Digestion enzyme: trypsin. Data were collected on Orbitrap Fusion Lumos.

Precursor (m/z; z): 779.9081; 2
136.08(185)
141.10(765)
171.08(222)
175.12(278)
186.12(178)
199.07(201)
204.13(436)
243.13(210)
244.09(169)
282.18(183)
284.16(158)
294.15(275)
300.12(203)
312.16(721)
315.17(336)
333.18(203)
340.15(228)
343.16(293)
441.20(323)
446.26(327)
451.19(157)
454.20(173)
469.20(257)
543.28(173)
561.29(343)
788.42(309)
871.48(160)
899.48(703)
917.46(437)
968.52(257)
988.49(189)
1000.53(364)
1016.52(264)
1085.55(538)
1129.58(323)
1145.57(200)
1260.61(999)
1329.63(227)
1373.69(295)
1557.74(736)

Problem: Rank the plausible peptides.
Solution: K[Carbamidomethyl]LMETPANLMTPR [0.85]

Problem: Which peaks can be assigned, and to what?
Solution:
* 175.12 = y1
* 282.18 = b2-NH3
* 899.48 = y8
* 1000.53 = y9
* 1129.58 = y10
* 1260.61 = y11
* 1373.69 = y12

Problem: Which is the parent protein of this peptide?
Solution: Cytosol aminopeptidase (g.22071, A0A1B6F9Z0, Cuerna arida), residues 224 to 236 (other genes whose proteins hold it: 2).

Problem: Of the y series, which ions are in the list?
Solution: y1, y8, y9, y10, y11 and y12.